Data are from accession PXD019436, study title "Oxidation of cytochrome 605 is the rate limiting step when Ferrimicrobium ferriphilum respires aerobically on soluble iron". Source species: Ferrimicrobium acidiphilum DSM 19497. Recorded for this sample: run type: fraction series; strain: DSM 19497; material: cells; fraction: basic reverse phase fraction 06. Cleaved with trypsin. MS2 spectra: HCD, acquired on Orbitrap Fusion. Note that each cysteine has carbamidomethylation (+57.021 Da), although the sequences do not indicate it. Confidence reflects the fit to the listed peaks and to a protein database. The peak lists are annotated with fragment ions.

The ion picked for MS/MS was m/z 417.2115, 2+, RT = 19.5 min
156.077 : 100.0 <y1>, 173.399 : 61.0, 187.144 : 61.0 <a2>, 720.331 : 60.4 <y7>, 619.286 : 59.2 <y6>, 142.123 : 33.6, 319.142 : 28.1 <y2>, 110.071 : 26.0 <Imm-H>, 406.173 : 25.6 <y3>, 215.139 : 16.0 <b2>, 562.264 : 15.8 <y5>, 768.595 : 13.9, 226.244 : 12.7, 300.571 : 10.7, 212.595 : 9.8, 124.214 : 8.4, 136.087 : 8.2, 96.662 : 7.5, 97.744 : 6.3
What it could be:
- ITGGVSYH, 0.99
Modifications: none
Molecular formula: C37H56N10O12
Calculated mass: 832.4079 Da
Precursor mass error: +0.6 ppm
Backbone bonds with an ion: 6 of 7
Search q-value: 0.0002
Protein match: DUF1634 domain-containing protein (FEAC_19260, A0A0D8FT74)
Observed mass: 832.408 Da
Termini: one end was not made by the enzyme